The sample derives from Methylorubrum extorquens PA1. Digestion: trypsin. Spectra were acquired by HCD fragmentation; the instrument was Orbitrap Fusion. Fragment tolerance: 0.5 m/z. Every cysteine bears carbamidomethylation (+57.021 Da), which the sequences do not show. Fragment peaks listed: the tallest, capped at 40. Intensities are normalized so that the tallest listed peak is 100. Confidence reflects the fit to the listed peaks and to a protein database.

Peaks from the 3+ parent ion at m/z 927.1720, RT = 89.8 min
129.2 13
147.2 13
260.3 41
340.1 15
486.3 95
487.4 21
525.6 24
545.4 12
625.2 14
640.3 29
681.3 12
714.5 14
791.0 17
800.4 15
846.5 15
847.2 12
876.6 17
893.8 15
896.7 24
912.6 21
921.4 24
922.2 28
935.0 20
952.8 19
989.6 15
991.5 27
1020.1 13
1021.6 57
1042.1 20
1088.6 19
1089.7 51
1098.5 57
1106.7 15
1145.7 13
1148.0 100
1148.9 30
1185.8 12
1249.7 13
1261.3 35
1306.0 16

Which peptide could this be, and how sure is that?
1) [-17.0265]-QAVENDVHIVGVSSLAAGHLTLVPELK (confidence 99%)

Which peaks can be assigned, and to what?
147.2 y1; 260.3 y2; 486.3 y4; 912.6 y8; 525.6 y9++; 1106.7 y10; 625.2 y12++; 846.5 y17++; 952.8 y19++; 1021.6 y20++; 714.5 y21+++; 1249.7 y24++; 640.3 b6; 876.6 b8; 989.6 b9; 1088.6 b10; 1145.7 b11; 1098.5 b22++; 1148.0 b23++; 129.2 y1-H2O; 681.3 y20+++ or y13++; 921.4 prec-H2O+++; 487.4 y4 13C